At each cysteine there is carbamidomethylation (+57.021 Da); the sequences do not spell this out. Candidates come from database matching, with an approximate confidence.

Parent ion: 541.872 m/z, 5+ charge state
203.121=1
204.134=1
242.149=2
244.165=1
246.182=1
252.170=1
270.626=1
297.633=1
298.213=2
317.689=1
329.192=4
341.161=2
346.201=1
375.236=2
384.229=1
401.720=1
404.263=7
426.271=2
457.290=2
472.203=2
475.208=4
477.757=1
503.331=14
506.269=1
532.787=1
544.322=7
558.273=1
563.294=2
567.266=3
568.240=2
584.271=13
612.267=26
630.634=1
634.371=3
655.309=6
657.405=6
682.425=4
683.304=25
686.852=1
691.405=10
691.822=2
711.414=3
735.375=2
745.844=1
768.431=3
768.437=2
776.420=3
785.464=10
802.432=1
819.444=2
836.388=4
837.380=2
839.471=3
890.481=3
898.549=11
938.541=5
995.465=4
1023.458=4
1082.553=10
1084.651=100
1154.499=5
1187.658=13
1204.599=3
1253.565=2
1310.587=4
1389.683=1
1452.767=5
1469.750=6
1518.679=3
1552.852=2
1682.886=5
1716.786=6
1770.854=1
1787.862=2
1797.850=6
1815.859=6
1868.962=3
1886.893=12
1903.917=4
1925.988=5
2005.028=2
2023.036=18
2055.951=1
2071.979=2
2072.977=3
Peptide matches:
#1 RCGTHAPGWMVGAHPTVAQGMVTRK [99%]
Modifications: only the fixed ones
Monoisotopic mass: 2704.3261 Da
Explained intensity: 49%
Bond coverage: 17 of 24
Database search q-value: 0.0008
Observed mass: 2704.324 Da
Labelled peaks: b5 612.27, b6 683.30, y19 2023.04, y4 503.33, a5 584.27, y11 1187.66, b18 1886.89, y3 404.26, a6 655.31, b17-H2O 1797.85, b16 1716.79, b17 1815.86, b10 1154.50, y14 1452.77, y16 1682.89, y18 1925.99, a9 995.47, b9 1023.46, b12 1310.59, b4 475.21, b20 13C 2072.98, y17 1868.96, y5 634.37, y15++ 776.42, b14 1518.68, y8 890.48, internal PGW 341.16, y19-H2O 2005.03, b11 1253.57, internal PGWM 472.20, b8 837.38, b20 2071.98, y7 819.44, a17 1787.86, y6++ 346.20, y4++ 252.17, y7-NH3++ 401.72, b5-H2O++ 297.63, y7-NH3 802.43, y5++ 317.69

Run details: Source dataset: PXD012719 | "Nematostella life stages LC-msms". This one is from Nematostella vectensis. The enzyme used for digestion was trypsin. Mass spectrometer used: Q Exactive. Fragments with a clear isotope pattern were recalculated as singly charged ions.